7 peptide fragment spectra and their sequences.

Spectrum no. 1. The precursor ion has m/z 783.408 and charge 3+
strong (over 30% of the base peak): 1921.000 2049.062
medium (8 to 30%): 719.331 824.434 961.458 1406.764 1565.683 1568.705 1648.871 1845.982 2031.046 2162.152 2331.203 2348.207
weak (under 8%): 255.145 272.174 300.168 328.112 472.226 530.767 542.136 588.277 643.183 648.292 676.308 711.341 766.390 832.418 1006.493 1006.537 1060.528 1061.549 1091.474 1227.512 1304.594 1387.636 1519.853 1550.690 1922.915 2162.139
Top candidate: WLQGSQELPREKYLTWASR
Match probability: 0.90
Other contenders: none
What each peak is: 272.174: a2, 300.168: b2, 1006.537: y8-H2O, 1406.764: y11, 1519.853: y12, 1648.871: y13, 1845.982: y15-H2O, 1921.000: y16, 2031.046: y17-H2O, 2049.062: y17, 2162.139: y18

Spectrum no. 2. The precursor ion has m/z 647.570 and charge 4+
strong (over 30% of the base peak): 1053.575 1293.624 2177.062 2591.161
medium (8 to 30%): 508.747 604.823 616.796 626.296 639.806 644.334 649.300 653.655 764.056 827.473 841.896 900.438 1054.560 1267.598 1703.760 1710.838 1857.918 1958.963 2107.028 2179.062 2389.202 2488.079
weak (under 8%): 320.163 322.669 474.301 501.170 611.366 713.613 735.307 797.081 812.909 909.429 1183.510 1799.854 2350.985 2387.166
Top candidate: AEPLAFTFSHDYKGSTSHHLVSR
Match probability: 0.90
Other contenders: none
What each peak is: 320.163: internal AFT, 474.301: y4, 604.823: y11^2, 611.366: y5, 653.655: y17^3, 764.056: y20^3, 1710.838: y15, 1857.918: y16, 1958.963: y17, 2177.062: y19, 2387.166: y21

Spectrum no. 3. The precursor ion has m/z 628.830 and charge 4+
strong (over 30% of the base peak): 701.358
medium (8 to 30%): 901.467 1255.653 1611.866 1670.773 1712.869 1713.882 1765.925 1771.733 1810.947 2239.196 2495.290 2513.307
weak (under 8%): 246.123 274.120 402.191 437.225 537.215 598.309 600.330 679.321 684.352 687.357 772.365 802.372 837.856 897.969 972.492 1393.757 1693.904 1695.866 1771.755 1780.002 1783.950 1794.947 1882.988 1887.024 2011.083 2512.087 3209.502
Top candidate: C(cam)LVEKGDVAFVKHQTVPQNTGGK
Match probability: 0.99
Other contenders: none
What each peak is: 246.123: a2, 274.120: b2, 687.357: b6, 701.358: y7, 802.372: b7, 897.969: b16-NH3^2, 901.467: y9, 972.492: b9, 1393.757: y13, 1611.866: y15, 1693.904: y16-NH3, 1695.866: b15-NH3, 1712.869: b15, 1713.882: b15 isotope, 1794.947: b16-NH3, 1882.988: y18, 2011.083: y19, 2239.196: y21

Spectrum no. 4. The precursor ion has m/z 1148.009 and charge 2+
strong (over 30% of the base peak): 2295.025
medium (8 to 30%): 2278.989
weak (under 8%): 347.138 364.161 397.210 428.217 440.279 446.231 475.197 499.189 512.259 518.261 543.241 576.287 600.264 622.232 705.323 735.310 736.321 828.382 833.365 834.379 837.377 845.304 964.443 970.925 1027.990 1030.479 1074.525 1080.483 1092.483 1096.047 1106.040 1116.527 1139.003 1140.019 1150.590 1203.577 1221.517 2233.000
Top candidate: M(ox)AQQM(ox)LDLEEQLEEEEAAR
Match probability: 0.90
Other contenders: none
What each peak is: 347.138: b3, 428.217: y4-H2O, 446.231: y4, 475.197: b4, 622.232: b5, 735.310: b6, 828.382: y14-H2O^2, 833.365: y7, 1030.479: y17-NH3^2, 1074.525: y9, 1092.483: b9, 1139.003: prec-H2O^2, 1221.517: b10, 2295.025: prec

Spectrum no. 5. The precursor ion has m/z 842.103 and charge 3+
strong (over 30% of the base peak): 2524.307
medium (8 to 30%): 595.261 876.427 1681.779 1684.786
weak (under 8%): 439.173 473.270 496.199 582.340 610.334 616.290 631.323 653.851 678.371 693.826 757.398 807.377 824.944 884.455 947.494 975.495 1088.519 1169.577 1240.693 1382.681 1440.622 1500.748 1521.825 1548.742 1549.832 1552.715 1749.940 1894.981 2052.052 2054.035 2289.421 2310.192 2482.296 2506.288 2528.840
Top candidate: SKGTVHFAVVITDGHVTGSPC(cam)GGIK
Match probability: 0.90
Other contenders: none
What each peak is: 473.270: b5, 582.340: a6, 610.334: b6, 631.323: y6, 678.371: b13^2, 757.398: b7, 824.944: b16^2, 876.427: y9, 884.455: y18^2, 947.494: b19^2, 975.495: y10, 1169.577: y12, 1240.693: b12, 1521.825: a15, 1549.832: b15, 1749.940: b17, 2052.052: y20, 2524.307: prec

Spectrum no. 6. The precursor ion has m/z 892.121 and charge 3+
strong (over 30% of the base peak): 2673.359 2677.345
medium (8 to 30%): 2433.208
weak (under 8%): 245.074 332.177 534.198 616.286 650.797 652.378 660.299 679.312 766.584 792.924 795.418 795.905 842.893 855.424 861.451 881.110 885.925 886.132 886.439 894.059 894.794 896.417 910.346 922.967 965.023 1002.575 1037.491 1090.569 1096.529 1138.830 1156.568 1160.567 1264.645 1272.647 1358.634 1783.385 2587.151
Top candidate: LQIQC(cam)VVEDDKVGTDLLEEEITK
Match probability: 0.90
Other contenders: none
What each peak is: 795.418: y14^2, 861.451: y7, 886.132: prec-H2O^3, 886.439: prec-NH3^3, 1096.529: y19^2, 1160.567: y20^2, 1264.645: b22^2, 1272.647: y22-NH3^2, 2433.208: y21

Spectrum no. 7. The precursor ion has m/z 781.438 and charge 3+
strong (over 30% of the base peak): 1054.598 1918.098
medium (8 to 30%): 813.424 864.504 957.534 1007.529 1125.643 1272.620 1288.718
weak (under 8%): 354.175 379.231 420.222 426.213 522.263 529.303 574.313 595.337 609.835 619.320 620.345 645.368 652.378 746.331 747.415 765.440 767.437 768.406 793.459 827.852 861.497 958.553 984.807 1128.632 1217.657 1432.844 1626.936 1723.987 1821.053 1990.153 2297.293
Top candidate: GGAPAAPPPPPPPLAPPLIMENLK
Match probability: 0.99
Other contenders: none
What each peak is: 354.175: b5, 379.231: internal PPLA, 522.263: b7, 619.320: b8, 747.415: y6, 765.440: y14^2, 813.424: b10, 957.534: y8, 1007.529: b12, 1054.598: y9, 1125.643: y10, 1217.657: b14, 1288.718: b15, 1432.844: y13, 1626.936: y15, 1723.987: y16, 1821.053: y17, 1918.098: y18

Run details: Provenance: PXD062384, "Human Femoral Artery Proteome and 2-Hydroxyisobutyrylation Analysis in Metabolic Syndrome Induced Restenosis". organism=Homo sapiens. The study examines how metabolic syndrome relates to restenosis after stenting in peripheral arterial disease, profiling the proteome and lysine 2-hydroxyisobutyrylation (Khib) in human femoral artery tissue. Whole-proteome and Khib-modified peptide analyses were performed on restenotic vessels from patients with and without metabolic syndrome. Digestion: trypsin. Instrument | timsTOF Pro. Fragment peaks have been charge-reduced to 1+ wherever their charge could be determined.